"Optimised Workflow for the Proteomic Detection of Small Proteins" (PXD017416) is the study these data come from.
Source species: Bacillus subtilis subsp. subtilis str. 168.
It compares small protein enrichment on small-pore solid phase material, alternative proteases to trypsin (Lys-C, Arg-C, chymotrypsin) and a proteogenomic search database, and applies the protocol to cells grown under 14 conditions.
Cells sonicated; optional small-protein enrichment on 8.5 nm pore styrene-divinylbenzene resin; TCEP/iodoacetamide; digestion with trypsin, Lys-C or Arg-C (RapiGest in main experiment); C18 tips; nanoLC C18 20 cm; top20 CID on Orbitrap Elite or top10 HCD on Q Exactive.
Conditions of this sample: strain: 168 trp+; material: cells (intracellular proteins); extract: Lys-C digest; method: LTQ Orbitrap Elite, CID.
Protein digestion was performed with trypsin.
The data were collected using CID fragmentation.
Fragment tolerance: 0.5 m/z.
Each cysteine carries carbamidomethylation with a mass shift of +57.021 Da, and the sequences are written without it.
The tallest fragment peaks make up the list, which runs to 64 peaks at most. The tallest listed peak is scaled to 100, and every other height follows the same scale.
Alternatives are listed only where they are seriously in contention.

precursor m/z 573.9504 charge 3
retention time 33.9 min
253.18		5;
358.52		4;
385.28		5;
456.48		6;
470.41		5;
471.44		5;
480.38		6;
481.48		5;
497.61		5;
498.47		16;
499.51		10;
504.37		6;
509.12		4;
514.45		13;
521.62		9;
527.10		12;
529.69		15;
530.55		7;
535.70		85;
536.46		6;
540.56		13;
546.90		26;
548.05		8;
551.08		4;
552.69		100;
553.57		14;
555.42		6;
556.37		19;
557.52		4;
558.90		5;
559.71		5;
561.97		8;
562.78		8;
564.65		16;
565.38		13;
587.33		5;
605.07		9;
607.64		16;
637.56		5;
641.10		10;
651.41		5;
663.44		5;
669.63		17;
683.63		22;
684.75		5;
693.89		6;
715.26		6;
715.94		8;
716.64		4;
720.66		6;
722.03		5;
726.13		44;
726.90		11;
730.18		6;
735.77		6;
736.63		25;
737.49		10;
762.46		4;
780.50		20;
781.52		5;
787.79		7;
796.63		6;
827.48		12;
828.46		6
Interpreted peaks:
mz,ion
504.37,y_4
535.70,b_8++
540.56,y_8++
605.07,y_9++
651.41,y_5
669.63,y_10++
726.13,y_11++
780.50,y_6
781.52,y_6 iso1
827.48,b_6
828.46,b_6 iso1
Shortlist:
* (+26)-DKLEEWIEM(ox)SNRK: more likely than not